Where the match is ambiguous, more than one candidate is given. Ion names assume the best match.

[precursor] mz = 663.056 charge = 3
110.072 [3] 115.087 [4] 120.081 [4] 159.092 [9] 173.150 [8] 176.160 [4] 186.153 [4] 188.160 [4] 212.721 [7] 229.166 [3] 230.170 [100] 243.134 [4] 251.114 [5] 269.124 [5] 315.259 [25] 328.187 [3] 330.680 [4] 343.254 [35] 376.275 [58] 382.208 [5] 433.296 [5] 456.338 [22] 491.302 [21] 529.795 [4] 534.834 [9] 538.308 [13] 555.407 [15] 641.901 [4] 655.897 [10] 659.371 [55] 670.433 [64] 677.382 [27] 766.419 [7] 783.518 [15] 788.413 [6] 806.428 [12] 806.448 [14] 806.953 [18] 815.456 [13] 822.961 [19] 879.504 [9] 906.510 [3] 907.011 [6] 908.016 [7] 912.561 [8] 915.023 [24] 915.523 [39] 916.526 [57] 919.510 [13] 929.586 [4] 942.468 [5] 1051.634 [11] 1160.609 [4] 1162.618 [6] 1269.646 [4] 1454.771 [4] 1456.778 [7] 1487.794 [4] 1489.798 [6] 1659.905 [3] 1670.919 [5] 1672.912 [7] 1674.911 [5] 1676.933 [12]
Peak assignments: y1 = 376.275; y2 = 491.302; y3 = 677.382; y4 = 806.428; y5 = 919.510; y6++ = 538.308; y8++ = 659.371; y10++ = 766.419; y11++ = 822.961; b1 = 343.254; b2 = 456.338; b3 = 555.407; b4 = 670.433; b5 = 783.518; b6 = 912.561; b7++ = 534.834; b9++ = 655.897; b11++ = 806.448; y3-NH3++ = 330.680; y4-H2O = 788.413; y6-NH3++ = 529.795; b7-NH3 = 1051.634; a1 = 315.259; int. LE = 243.134; int. LVD = 328.187; imm. W = 159.092; intact tag = 230.170; b11++ isotope = 806.953
Assignment: [TMT6plex]-ILVDLERLEWDK[TMT6plex] (99%)
Calculated mass: 1986.1556 Da
Backbone bonds with an ion: 11 of 11
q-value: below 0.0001
Source protein: Alpha-1,4 glucan phosphorylase (PYGM, B9A9U9)
Measured neutral mass: 1986.146 Da

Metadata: Sample species: Equus caballus. Conditions of this sample: strain: Warmblood; material: gluteus medius muscle; mixed groups: myofibrillar myopathy and control horses in one TMT10 set; extract: RIPA buffer protein extract, tryptic peptides. Enzyme: trypsin. The spectra were recorded on Q Exactive HF.